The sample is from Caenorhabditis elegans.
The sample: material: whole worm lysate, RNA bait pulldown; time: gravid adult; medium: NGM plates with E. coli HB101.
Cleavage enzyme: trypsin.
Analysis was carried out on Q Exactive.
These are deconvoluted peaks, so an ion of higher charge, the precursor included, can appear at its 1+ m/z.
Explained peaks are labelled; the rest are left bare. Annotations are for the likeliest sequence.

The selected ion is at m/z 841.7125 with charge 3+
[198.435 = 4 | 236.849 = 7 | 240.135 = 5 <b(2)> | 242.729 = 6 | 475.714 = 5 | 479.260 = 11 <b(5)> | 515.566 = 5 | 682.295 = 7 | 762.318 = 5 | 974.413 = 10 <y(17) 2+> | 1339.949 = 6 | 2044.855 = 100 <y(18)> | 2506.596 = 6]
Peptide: [Gln->pyro-Glu]-QKPAAPPSSEENEEDEDDGAIRR [60%]
Neutral mass: 2522.116 Da